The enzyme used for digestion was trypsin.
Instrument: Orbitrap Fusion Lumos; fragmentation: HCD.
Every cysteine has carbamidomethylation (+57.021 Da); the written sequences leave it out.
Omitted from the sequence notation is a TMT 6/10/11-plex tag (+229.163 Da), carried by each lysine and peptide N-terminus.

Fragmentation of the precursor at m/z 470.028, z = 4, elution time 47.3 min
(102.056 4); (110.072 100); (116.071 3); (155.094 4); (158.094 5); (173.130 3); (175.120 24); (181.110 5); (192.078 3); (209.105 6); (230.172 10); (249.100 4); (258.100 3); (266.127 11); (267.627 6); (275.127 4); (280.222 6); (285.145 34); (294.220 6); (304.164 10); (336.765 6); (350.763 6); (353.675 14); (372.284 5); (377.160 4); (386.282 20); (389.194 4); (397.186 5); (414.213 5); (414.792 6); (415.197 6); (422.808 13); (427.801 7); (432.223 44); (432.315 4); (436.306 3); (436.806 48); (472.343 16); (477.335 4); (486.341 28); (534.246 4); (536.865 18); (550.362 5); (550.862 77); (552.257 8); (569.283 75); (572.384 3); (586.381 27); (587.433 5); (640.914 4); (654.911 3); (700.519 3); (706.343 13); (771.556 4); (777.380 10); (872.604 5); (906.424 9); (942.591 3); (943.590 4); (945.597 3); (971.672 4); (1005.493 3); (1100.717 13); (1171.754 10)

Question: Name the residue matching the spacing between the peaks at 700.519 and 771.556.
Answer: The gap is 71.037, which matches alanine (A), residue mass 71.037.

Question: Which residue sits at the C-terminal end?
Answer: R, arginine.

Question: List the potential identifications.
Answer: {"KIATVEAHHQER": 0.99}

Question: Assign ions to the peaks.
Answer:
175.120,y1
304.164,y2
432.223,y3
569.283,y4
285.145,y4 2+
706.343,y5
353.675,y5 2+
777.380,y6
389.194,y6 2+
906.424,y7
1005.493,y8
587.433,b1
294.220,b1 2+
700.519,b2
350.763,b2 2+
771.556,b3
386.282,b3 2+
872.604,b4
436.806,b4 2+
971.672,b5
486.341,b5 2+
1100.717,b6
550.862,b6 2+
1171.754,b7
586.381,b7 2+
654.911,b8 2+
158.094,y1-NH3
414.213,y3-H2O
415.197,y3-NH3
552.257,y4-NH3
427.801,b4-H2O 2+
477.335,b5-H2O 2+
181.110,internal AH-CO
209.105,internal AH
266.127,internal HQ
275.127,internal HH
102.056,E immonium
110.072,H immonium
230.172,whole tag

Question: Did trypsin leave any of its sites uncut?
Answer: No cut occurred after K1, so the count is 1.

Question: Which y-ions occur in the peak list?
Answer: y1, y2, y3, y4, y5, y6, y7 and y8.

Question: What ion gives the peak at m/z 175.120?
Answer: Identity of m/z 175.120: y1 - the last residue (R), charge 1+.